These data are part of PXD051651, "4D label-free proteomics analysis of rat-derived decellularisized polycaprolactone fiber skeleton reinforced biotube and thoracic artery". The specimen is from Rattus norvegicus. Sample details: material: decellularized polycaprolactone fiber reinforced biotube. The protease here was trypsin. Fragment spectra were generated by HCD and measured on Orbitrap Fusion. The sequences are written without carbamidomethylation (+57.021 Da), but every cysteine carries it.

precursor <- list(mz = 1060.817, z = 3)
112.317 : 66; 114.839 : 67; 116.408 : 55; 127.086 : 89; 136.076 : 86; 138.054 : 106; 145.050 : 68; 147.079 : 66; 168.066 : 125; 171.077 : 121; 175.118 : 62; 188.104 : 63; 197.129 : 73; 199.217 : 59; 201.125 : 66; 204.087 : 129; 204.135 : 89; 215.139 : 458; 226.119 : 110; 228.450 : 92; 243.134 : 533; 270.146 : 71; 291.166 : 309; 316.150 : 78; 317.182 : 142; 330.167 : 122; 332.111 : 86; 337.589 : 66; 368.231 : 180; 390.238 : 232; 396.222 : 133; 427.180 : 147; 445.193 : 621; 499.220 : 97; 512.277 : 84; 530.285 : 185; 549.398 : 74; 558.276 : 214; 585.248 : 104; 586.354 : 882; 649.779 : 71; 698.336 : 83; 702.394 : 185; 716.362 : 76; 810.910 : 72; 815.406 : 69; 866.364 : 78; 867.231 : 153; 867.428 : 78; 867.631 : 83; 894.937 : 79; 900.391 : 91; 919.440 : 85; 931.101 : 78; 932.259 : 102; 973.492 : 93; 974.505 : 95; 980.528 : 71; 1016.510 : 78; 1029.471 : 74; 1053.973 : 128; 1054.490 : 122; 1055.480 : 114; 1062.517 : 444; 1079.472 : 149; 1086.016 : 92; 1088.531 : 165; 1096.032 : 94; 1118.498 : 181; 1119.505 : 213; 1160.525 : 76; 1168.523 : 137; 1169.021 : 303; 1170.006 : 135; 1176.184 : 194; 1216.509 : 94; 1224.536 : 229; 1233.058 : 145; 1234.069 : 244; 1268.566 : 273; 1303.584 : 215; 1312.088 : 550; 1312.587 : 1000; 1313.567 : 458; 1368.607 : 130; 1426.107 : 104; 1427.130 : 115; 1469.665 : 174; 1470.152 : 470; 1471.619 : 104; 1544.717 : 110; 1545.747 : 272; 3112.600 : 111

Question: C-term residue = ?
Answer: The residue is lysine (K).

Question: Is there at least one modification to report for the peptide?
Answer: Yes, modified as follows: deamidation on N21.

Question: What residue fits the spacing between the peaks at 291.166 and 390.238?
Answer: That is a gap of 99.072, so it matches valine (V) (residue mass 99.068).

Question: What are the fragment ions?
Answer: 204.135 is y2 +GK | 291.166 is y3 +S | 390.238 is y4 +V | 586.354 is y6 +PV | 974.505 is y9 +CN[+0.9840]I | 1088.531 is y10 +N | 1545.747 is y14 | 1053.973 is y18^2 | 1118.498 is y19^2 +E | 1169.021 is y20^2 +T | 1233.058 is y21^2 +Q | 1268.566 is y22^2 +A | 1312.088 is y23^2 +S | 1368.607 is y24^2 +I | 1469.665 is y26^2 +SD | 243.134 is b2 +LE | 330.167 is b3 +S | 445.193 is b4 +D | 558.276 is b5 +I | 1160.525 is y20-NH3^2 | 1224.536 is y21-NH3^2 | 1303.584 is y23-NH3^2 | 427.180 is b4-H2O | 698.336 is b7-H2O | 215.139 is a2 | 530.285 is a5 | 197.129 is internal PV | 201.125 is internal IS | 316.150 is internal SDI | 332.111 is internal ESD | 136.076 is imm. Y | 1312.587 is y23^2+i

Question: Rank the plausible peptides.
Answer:
  LESDISAQTEYCHTPCTVNCN[+0.9840]IPVVSGK, 0.90
  LESDISAQTEYCHTPCTVN[+0.9840]CNIPVVSGK, 0.05
The doubt is over which residue is modified.

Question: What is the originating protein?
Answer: Fibrinogen beta chain (Fgb, P14480), residues 200 to 227.

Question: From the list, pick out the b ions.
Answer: b2, b3, b4 and b5.

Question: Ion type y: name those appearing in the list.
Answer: y2, y3, y4, y6, y9, y10, y14, y18, y19, y20, y21, y22, y23, y24 and y26.

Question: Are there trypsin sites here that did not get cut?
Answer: Zero.